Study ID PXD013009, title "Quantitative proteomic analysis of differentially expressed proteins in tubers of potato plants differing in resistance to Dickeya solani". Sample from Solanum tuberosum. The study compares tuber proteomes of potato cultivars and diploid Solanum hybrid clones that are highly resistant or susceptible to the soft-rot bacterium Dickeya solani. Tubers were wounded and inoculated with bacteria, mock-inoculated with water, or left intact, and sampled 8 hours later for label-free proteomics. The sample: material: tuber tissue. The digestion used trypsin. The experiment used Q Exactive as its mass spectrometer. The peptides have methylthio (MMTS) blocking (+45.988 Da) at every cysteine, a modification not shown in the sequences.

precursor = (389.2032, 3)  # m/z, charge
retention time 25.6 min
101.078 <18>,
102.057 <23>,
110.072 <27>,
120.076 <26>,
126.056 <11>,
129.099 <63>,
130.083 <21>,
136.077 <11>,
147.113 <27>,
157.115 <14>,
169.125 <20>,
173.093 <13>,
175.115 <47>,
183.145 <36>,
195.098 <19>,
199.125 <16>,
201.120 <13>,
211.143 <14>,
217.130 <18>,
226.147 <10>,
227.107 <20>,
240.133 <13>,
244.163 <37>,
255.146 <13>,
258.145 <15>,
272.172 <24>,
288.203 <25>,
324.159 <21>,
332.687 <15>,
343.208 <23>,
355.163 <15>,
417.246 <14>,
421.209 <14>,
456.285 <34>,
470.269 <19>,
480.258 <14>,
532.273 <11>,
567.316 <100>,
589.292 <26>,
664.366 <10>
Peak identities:
288.203	y2 +IR
417.246	y3 +E
532.273	y4 +D
589.292	y5 +G
480.258	b5
102.057	immonium E
110.072	immonium H
Sequence: LTHGAPGDEIR
Confidence: 0.90
Not ruled out: none
Chemical formula: C49H80N16O17; Theoretical neutral mass: 1164.5887 Da; Intensity explained: 15%; Bonds covered: 5 of 10; Residues the ladder does not order: L1-A5, I10-R11